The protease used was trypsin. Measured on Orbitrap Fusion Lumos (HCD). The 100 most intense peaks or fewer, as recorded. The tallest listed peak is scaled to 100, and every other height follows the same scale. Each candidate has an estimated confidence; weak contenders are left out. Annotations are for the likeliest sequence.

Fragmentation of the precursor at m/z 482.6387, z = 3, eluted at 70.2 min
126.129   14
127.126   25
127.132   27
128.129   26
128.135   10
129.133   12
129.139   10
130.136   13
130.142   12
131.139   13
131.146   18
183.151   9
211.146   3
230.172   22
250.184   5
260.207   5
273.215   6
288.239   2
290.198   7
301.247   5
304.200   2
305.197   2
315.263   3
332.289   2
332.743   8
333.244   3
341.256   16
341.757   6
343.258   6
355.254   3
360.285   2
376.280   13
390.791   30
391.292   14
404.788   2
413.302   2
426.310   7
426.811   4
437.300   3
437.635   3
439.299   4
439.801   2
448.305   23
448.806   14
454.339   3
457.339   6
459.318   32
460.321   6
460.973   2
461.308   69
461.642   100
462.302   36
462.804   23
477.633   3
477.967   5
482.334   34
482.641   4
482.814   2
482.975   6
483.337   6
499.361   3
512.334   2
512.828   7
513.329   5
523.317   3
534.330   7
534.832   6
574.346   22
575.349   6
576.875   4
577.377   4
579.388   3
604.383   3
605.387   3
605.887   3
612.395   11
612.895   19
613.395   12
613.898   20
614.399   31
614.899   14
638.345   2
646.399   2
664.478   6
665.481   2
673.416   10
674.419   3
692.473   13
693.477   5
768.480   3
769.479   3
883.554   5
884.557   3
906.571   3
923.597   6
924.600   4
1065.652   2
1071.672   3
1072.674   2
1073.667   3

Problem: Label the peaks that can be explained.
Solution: 461.642 is precursor-CH4SO+++ iso1; 461.308 is precursor-CH4SO+++; 462.302 is b6++; 459.318 is y2-CH4SO+; 127.132 is reporter; 128.129 is reporter; 127.126 is reporter; 462.804 is b6++ iso1; 574.346 is y3-CH4SO+; 230.172 is tag ion; 131.146 is reporter; 126.129 is reporter; 692.473 is b4-NH3+; 131.139 is reporter; 376.280 is y1+; 130.136 is reporter; 130.142 is reporter; 129.133 is reporter; 129.139 is reporter; 128.135 is reporter; 673.416 is y4-CH4SO+; 290.198 is b3-NH3++; 460.321 is y2-CH4SO+ iso1; 923.597 is b6+; 343.258 is b1+; 575.349 is y3-CH4SO+ iso1; 693.477 is b4-NH3+ iso1; 883.554 is y6-CH4SO+; 250.184 is b2++; 924.600 is b6+ iso1; 482.641 is precursor+++; 674.419 is y4-CH4SO+ iso1; 906.571 is b6-NH3+; 523.317 is y2+; 315.263 is a1+; 884.557 is y6-CH4SO+ iso1; 499.361 is b2+; 355.254 is b4++; 579.388 is b3-NH3+; 638.345 is y3+; 404.788 is b5++

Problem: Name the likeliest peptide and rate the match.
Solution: [+229.1629]-LRPIVDM[+15.9949]K[+229.1629]
Confidence in the match: secure

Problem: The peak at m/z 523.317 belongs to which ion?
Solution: m/z: 523.317 | Ion: y2+ | Description: the last 2 residues (MK), charge 1+

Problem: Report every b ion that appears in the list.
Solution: b1, b2, b4, b5 and b6.

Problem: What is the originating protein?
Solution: Cobyrinic acid ac-diamide synthase (Dhaf_2799, B8FXA4), residues 56 to 63.